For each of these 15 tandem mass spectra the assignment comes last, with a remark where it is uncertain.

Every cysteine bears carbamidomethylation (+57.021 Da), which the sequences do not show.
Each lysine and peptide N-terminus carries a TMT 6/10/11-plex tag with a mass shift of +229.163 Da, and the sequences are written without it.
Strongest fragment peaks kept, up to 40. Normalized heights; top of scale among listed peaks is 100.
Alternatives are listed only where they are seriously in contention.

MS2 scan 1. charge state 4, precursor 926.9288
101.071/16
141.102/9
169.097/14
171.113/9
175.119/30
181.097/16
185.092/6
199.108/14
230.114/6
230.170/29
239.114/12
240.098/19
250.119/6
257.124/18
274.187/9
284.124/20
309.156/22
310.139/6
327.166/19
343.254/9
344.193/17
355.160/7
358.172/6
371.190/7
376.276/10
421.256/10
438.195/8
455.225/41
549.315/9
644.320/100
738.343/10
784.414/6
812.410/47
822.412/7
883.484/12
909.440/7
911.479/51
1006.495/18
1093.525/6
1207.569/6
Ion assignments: nothing assigned
Hits: unidentified
Precursor neutral mass: 3703.686 Da

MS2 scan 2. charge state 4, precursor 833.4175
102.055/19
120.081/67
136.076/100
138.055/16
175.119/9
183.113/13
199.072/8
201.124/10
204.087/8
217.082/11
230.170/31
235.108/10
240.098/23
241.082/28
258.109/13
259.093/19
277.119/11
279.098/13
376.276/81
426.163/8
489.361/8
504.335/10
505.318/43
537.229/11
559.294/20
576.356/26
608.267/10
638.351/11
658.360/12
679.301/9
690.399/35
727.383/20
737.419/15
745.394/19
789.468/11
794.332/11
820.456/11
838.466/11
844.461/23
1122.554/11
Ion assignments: nothing assigned
Hits: no confident match
Precursor neutral mass: 3329.641 Da

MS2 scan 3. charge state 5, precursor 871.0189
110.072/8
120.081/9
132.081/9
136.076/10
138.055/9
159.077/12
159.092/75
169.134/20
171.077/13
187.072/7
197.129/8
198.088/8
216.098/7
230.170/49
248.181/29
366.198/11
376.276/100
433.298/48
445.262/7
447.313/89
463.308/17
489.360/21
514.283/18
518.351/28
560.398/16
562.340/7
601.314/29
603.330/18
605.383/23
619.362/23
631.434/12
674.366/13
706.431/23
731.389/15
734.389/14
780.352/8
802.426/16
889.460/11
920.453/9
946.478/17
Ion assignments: nothing assigned
Hits: no reliable match
Precursor neutral mass: 4350.058 Da

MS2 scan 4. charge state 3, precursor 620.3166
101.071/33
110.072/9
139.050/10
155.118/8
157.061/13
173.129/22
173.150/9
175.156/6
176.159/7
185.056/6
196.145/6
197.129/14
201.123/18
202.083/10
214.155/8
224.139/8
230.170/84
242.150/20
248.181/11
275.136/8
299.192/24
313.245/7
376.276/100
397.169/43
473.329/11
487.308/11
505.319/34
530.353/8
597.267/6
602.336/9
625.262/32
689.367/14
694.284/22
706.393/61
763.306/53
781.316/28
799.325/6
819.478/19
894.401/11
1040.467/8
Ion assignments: 101.07 [imm. Q]; 173.13 [SL-CO internal]; 201.12 [SL internal]; 202.08 [SN internal]; 214.16 [LQ-CO internal]; 230.17 [whole tag]; 242.15 [LQ internal]; 376.28 [y1]; 397.17 [b1]; 487.31 [y2-H2O]; 505.32 [y2]; 597.27 [a3]; 602.34 [y3-NH3]; 625.26 [b3]; 689.37 [y4-NH3]; 694.28 [b4-H2O]; 706.39 [y4]; 781.32 [b5-H2O]; 799.33 [b5]; 819.48 [y5]; 894.40 [b6-H2O]; 1040.47 [b7]
Hits:
1) S[+79.9663]PMSSLQISNEK (0.99)
PTMs: phosphorylation on S1
Theoretical neutral mass: 1857.9313 Da
Bonds covered: 7 of 11
Precursor neutral mass: 1857.928 Da

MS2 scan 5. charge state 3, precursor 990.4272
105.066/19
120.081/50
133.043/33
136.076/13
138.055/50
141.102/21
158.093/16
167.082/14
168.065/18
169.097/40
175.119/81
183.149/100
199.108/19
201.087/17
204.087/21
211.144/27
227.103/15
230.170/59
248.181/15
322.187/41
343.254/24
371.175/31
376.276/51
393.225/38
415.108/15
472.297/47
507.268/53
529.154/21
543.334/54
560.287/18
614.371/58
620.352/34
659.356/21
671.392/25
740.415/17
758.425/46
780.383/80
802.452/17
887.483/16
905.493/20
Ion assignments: nothing assigned
Hits: none found
Precursor neutral mass: 2968.260 Da

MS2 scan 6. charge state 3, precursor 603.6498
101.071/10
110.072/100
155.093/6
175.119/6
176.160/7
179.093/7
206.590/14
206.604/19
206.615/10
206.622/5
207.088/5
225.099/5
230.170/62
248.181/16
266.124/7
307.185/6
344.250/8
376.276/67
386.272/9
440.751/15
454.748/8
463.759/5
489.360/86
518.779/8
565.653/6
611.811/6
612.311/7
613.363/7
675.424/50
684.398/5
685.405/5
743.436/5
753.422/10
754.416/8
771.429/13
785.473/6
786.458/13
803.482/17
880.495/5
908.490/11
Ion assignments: 101.07 [imm. Q]; 110.07 [imm. H]; 207.09 [SH-H2O internal]; 225.10 [SH internal]; 230.17 [whole tag]; 266.12 [HQ internal]; 307.19 [b4-H3PO4^2+]; 376.28 [y1]; 386.27 [b1]; 454.75 [b7-H3PO4^2+]; 489.36 [y2]; 518.78 [b8-H3PO4^2+]; 611.81 [b10-H3PO4^2+]; 612.31 [b10-H3PO4^2+ 13C]; 613.36 [b4-H3PO4]; 675.42 [y4]; 684.40 [b5-H3PO4]; 771.43 [b6-H3PO4]; 785.47 [y5-H2O]; 786.46 [y5-NH3]; 803.48 [y5]; 908.49 [b7-H3PO4]
Hits:
1) RS[+79.9663]ASASHQADIK (0.50)
2) RSAS[+79.9663]ASHQADIK (0.45)
Localization is not certain.
Precursor neutral mass: 1807.928 Da

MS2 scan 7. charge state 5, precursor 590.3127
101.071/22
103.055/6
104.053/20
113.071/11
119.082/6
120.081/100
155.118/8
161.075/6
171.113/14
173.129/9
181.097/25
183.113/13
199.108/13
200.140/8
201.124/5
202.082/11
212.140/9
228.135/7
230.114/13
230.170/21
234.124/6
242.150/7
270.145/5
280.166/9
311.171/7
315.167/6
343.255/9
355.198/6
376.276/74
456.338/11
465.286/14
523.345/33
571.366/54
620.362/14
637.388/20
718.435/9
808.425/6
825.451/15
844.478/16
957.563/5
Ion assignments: nothing assigned
Hits: no confident match
Precursor neutral mass: 2946.527 Da

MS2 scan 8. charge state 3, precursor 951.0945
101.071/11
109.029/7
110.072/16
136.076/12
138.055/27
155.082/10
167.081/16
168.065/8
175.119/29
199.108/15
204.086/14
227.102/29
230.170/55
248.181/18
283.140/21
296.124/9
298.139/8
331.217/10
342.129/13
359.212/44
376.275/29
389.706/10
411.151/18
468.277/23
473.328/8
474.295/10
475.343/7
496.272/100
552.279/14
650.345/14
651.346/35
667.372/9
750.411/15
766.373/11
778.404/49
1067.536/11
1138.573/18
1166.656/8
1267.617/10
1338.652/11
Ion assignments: 101.07 [imm. Q]; 110.07 [imm. H]; 155.08 [PG internal]; 175.12 [y1]; 199.11 [PE-CO internal]; 227.10 [PE internal]; 230.17 [whole tag]; 283.14 [PGQ internal]; 298.14 [PEA internal]; 331.22 [a1]; 342.13 [PED internal]; 359.21 [b1]; 389.71 [b5^2+]; 468.28 [a2]; 496.27 [b2]; 552.28 [y4]; 650.35 [b4]; 651.35 [y5]; 750.41 [a5]; 766.37 [y6]; 778.40 [b5]; 1067.54 [y9]; 1138.57 [y10]; 1267.62 [y11]; 1338.65 [y12]
Hits:
1) EHPGQPEDS[+79.9663]PEAEASTLDVFTER picked at isotope +1 (0.99)
PTMs: phosphorylation on S9
Theoretical neutral mass: 2849.2596 Da
Bonds covered: 12 of 22
Precursor neutral mass: 2850.262 Da (M+1 peak)

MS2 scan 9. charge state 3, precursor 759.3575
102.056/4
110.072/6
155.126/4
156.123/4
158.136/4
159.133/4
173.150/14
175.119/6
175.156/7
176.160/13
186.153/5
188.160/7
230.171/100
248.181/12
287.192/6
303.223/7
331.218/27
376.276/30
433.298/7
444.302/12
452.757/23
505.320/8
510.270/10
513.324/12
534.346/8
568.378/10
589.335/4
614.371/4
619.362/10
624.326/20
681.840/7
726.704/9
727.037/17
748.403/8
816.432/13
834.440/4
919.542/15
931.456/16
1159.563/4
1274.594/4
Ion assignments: 102.06 [imm. E]; 230.17 [whole tag]; 303.22 [a1]; 331.22 [b1]; 376.28 [y1]; 444.30 [b2]; 452.76 [y5^2+]; 505.32 [y2]; 510.27 [y6^2+]; 513.32 [b3-H3PO4]; 614.37 [b4-H3PO4]; 619.36 [y3]; 624.33 [y8^2+]; 681.84 [y9^2+]; 726.70 [precursor-H3PO4^3+]; 727.04 [precursor-H3PO4^3+ 13C]; 748.40 [y4]; 816.43 [b6-H3PO4]; 931.46 [b7-H3PO4]; 1159.56 [b9-H3PO4]; 1274.59 [b10-H3PO4]
Hits:
1) TLS[+79.9663]TSDDVEDRENEK (0.80)
2) TLSTS[+79.9663]DDVEDRENEK (0.10)
3) TLST[+79.9663]SDDVEDRENEK (0.10)
Localization is not certain.
Precursor neutral mass: 2275.051 Da

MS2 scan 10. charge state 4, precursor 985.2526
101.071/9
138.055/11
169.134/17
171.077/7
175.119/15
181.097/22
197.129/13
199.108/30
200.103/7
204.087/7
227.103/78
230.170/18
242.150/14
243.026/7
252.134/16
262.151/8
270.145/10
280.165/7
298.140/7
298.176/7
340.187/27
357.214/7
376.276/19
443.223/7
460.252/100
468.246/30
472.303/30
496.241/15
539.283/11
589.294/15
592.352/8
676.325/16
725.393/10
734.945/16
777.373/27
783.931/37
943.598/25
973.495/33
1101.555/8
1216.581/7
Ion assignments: nothing assigned
Hits: unknown
Precursor neutral mass: 3936.981 Da

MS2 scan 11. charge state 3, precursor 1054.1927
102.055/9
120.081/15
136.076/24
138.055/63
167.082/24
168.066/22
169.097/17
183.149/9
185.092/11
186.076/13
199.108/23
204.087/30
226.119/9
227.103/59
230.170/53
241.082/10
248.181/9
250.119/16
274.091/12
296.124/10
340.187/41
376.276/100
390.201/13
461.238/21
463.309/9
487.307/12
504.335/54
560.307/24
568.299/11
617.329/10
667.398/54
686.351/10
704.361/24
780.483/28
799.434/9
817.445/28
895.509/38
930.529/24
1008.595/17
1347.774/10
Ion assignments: nothing assigned
Hits: no confident match
Precursor neutral mass: 3159.556 Da

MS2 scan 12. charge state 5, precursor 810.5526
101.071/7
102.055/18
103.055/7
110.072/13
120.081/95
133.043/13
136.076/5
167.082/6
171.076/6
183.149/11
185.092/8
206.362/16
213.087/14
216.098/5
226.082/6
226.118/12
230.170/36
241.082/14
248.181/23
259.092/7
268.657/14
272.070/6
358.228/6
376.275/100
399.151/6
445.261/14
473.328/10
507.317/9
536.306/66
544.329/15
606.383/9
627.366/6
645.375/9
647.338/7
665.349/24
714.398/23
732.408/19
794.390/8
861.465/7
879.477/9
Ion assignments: nothing assigned
Hits: unknown
Precursor neutral mass: 4047.727 Da

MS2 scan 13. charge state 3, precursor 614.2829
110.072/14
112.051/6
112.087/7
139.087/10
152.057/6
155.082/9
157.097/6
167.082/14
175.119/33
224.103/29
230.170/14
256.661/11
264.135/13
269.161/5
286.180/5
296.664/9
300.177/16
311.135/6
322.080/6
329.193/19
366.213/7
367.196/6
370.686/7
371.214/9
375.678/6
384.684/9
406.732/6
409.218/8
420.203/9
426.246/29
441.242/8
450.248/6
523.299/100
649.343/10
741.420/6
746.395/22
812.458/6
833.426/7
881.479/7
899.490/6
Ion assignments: 112.09 [imm. R-NH3]; 155.08 [PG internal]; 175.12 [y1]; 230.17 [whole tag]; 256.66 [b3-H3PO4^2+]; 296.66 [y6-H3PO4^2+]; 300.18 [b4-H3PO4^2+]; 322.08 [PGS[+79.9663] internal]; 329.19 [y3]; 371.21 [b6-H3PO4^2+]; 375.68 [b5-H2O^2+]; 384.68 [b5^2+]; 406.73 [b7-H3PO4^2+]; 409.22 [y4-NH3]; 420.20 [b6^2+]; 426.25 [y4]; 450.25 [b8-H3PO4^2+]; 523.30 [y5]; 649.34 [y7-H3PO4]; 741.42 [b6-H3PO4]; 746.40 [y8-H3PO4]; 812.46 [b7-H3PO4]; 833.43 [y9-H3PO4]; 899.49 [b8-H3PO4]
Hits:
1) RGS[+79.9663]SAAASPGS[+79.9663]PPPGR (0.75)
2) RGSS[+79.9663]AAASPGS[+79.9663]PPPGR (0.20)
Localization is not certain.
Precursor neutral mass: 1839.827 Da

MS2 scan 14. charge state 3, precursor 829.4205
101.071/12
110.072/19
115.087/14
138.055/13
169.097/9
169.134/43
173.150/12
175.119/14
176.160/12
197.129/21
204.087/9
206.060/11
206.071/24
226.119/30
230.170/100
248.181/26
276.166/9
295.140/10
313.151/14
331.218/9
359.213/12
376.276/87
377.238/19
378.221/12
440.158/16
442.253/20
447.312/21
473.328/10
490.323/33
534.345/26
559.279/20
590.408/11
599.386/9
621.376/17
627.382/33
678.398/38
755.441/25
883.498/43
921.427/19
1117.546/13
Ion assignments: 101.07 [imm. Q]; 110.07 [imm. H]; 169.13 [PV-CO internal]; 197.13 [PV internal]; 226.12 [QP internal]; 230.17 [whole tag]; 295.14 [PQS-H2O internal]; 313.15 [PQS internal]; 376.28 [y1]; 377.24 [b1]; 378.22 [b4^2+]; 440.16 [PVY[+79.9663] internal]; 442.25 [b5^2+]; 447.31 [y2]; 490.32 [b2]; 534.35 [y3]; 559.28 [y8^2+]; 599.39 [a3]; 621.38 [y4]; 627.38 [b3]; 678.40 [y5]; 755.44 [b4]; 883.50 [b5]; 921.43 [y6]; 1117.55 [y8]
Hits:
1) FIHQQPQSSSPVY[+79.9663]GSSAK (0.95)
PTMs: phosphorylation on Y13
Theoretical neutral mass: 2485.2408 Da
Bonds covered: 12 of 17
Precursor neutral mass: 2485.240 Da

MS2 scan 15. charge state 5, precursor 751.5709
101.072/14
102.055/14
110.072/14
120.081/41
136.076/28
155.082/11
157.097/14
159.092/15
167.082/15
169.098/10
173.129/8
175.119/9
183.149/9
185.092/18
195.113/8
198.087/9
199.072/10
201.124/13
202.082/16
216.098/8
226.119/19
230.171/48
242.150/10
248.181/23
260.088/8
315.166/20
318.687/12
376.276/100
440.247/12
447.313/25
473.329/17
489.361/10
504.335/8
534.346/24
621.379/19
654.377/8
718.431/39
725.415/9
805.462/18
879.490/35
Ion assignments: nothing assigned
Hits: no reliable match
Precursor neutral mass: 3752.818 Da

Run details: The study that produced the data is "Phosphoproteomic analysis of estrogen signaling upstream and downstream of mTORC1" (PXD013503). The sample was prepared from Homo sapiens. The instrument used was Q Exactive.